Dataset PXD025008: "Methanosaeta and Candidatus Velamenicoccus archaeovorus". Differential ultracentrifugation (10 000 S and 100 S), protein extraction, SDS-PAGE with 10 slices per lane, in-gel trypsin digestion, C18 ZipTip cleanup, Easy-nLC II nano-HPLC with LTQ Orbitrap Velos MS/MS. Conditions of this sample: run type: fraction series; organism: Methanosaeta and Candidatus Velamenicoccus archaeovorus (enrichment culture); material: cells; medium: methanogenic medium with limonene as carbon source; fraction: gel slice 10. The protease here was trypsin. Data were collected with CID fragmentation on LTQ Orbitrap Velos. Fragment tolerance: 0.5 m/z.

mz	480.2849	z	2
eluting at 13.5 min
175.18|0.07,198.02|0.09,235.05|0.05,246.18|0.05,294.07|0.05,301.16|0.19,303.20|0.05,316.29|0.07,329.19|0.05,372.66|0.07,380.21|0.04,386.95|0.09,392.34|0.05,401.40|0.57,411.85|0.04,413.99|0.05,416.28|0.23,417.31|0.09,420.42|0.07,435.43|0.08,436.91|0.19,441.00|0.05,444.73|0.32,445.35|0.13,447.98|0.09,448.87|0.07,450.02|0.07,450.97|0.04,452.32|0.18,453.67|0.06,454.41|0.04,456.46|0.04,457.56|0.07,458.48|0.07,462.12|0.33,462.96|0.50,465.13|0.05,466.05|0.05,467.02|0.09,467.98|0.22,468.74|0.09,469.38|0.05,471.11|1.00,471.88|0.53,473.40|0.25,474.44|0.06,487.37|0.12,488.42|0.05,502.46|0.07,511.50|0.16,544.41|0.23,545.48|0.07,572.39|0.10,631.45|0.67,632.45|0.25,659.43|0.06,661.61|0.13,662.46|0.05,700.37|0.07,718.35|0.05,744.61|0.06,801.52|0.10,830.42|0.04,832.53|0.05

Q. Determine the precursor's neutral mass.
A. It is 958.555 Da, since (m/z − 1.00728) × 2 gives that value.

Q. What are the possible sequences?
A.
* ASGLSAGIKR | secure

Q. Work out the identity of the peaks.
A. {"y1+": 175.18, "b3-H2O+": 198.02, "a4+": 301.16, "y2+": 303.20, "y6++": 316.29, "b4+": 329.19, "y8++": 401.40, "b5+ or y3+": 416.28, "y9++": 444.73, "b6-H2O+": 469.38, "precursor-H2O++": 471.11, "y4+": 473.40, "y4+ 13C": 474.44, "b6+": 487.37, "b6+ 13C": 488.42, "y5+": 544.41, "y5+ 13C": 545.48, "y6+": 631.45, "y6+ 13C": 632.45, "y7+": 744.61, "y8+": 801.52}